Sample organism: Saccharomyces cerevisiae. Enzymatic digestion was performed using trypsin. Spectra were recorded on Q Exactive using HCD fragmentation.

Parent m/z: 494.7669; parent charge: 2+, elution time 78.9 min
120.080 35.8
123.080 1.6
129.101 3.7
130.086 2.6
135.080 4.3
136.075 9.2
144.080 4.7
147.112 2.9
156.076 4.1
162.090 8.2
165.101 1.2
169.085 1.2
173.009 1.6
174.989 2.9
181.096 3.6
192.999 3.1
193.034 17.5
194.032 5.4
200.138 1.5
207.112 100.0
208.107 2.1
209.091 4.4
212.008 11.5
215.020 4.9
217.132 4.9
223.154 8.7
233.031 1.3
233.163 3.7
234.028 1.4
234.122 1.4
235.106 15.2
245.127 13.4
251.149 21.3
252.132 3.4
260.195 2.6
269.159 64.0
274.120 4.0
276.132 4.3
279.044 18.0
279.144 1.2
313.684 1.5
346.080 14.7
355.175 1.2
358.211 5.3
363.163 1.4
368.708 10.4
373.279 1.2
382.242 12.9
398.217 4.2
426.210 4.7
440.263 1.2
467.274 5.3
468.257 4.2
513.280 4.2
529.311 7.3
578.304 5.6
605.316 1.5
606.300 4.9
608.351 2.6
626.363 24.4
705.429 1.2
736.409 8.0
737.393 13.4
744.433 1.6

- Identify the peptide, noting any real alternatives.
  SFQPFIHL, probability 99%

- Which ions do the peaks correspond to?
  imm F 120.080
a2 207.112
PF-CO internal 217.132
b2 235.106
PF internal 245.127
y2-H2O 251.149
y2 269.159
FQ internal 276.132
y5++ 313.684
PFI internal 358.211
b3 363.163
y3 382.242
FIH internal 398.217
y4 529.311
y5 626.363
y6-NH3 737.393

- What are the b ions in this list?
  b2 and b3.

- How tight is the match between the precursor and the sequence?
  With a calculated m/z of 494.7662, the error comes to +1.5 ppm.